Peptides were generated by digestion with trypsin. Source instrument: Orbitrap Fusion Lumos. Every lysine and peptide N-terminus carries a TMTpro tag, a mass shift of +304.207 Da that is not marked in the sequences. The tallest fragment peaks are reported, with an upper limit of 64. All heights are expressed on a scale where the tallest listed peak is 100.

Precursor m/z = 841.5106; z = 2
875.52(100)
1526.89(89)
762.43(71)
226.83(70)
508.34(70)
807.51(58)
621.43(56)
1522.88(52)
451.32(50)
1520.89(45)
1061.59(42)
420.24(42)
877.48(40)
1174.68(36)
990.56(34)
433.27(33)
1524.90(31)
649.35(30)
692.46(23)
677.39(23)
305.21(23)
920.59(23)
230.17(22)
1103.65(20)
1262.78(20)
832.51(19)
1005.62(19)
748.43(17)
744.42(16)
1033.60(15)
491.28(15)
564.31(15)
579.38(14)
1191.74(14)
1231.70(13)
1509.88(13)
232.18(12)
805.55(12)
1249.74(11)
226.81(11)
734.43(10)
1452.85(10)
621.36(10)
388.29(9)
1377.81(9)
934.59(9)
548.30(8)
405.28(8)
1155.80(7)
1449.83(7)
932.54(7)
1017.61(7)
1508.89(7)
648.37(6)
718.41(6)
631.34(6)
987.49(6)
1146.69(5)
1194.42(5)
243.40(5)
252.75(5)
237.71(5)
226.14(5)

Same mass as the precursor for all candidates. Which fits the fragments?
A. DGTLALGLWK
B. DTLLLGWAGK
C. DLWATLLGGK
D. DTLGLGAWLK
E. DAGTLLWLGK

E.

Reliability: almost certain, 99%
Peak assignments: y1 at 451.32, y2 at 508.34, y3 at 621.43, y4 at 807.51, y5 at 920.59, y8 at 1191.74, y9 at 1262.78, b1 at 420.24, b2 at 491.28, b3 at 548.30, b4 at 649.35, b5 at 762.43, b6 at 875.52, b7 at 1061.59, b8 at 1174.68, b9 at 1231.70, b4-H2O at 631.34, b5-H2O at 744.42, a5 at 734.43, a7 at 1033.60, p-H2O++ at 832.51, intact tag at 305.21